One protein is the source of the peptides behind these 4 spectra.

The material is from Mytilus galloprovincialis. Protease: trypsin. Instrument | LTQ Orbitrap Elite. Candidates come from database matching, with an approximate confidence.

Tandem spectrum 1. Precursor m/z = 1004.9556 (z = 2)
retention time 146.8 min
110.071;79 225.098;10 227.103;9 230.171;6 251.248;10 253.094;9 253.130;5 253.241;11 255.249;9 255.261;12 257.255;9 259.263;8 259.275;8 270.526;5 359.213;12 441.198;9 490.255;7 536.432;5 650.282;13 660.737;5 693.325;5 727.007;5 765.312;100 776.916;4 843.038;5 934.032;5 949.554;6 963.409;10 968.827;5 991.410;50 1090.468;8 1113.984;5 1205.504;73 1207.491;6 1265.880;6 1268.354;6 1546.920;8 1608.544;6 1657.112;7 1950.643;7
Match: [TMT6plex]-EMC[Carbamidomethyl]DPEVDHIGIMAY
Conf.: confident
Ion assignments: Imm-H = 110.071; internal DH-CO = 225.098; internal PE = 227.103; cleaved tag = 230.171; internal DH = 253.094; b1 = 359.213; internal DPEV = 441.198; b2 = 490.255; b3 = 650.282; b4 = 765.312; a6 = 963.409; b6 = 991.410; b7 = 1090.468; b8 = 1205.504

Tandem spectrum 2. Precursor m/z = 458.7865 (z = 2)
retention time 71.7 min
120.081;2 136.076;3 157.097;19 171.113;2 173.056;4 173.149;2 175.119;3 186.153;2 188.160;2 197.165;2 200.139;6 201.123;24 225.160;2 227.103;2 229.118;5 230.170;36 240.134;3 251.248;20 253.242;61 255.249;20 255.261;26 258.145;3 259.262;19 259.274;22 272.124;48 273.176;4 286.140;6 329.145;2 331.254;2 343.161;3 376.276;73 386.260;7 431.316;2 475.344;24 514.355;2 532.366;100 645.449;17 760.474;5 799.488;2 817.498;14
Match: VGDLGVK[TMT6plex]
Conf.: confident
Ion assignments: b2 = 157.097; internal LG = 171.113; internal GD = 173.056; internal DL-CO = 201.123; internal DL = 229.118; cleaved tag = 230.170; b3 = 272.124; internal GDL = 286.140; internal GDLG = 343.161; y1 = 376.276; y2 = 475.344; y3-H2O = 514.355; y3 = 532.366; y4 = 645.449; y5 = 760.474; y6-H2O = 799.488; y6 = 817.498

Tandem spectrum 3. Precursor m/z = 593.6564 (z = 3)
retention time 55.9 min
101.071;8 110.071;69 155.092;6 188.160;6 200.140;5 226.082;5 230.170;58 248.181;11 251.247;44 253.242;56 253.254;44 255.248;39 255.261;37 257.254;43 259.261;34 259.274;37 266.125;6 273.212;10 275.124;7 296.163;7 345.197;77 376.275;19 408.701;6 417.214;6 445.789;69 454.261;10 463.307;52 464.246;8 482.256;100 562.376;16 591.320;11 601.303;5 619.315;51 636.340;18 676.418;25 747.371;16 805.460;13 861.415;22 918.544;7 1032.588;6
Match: [TMT6plex]-N[Deamidated]HHQNLENVSK[TMT6plex]
Conf.: confident
Ion assignments: Imm-Q = 101.071; Imm-H = 110.071; cleaved tag = 230.170; internal HQ = 266.125; internal HH = 275.124; b1 = 345.197; y1 = 376.275; a2 = 454.261; y2 = 463.307; b2-H2O = 464.246; b2 = 482.256; y3 = 562.376; a3 = 591.320; b3-H2O = 601.303; b3 = 619.315; y4 = 676.418; b4 = 747.371; y5 = 805.460; b5 = 861.415; y6 = 918.544; y7 = 1032.588

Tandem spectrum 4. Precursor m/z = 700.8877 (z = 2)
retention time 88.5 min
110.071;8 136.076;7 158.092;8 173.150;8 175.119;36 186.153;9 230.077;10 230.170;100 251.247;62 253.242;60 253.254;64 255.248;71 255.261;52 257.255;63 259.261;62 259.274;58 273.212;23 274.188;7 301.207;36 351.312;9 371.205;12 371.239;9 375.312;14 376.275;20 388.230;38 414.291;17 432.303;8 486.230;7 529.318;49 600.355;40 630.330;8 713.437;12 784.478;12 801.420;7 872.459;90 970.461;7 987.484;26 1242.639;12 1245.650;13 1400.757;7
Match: [TMT6plex]-ALN[Deamidated]AIANDNVR
Conf.: confident
Ion assignments: y1-NH3 = 158.092; y1 = 175.119; cleaved tag = 230.170; a1 = 273.212; y2 = 274.188; b1 = 301.207; y3-NH3 = 371.205; y3 = 388.230; b2 = 414.291; y4-NH3 = 486.230; b3 = 529.318; b4 = 600.355; b5 = 713.437; b6 = 784.478; y7 = 801.420; y8 = 872.459; y9-NH3 = 970.461; y9 = 987.484

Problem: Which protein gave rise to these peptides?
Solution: Filamin (MGAL_10B000650, A0A8B6DL76).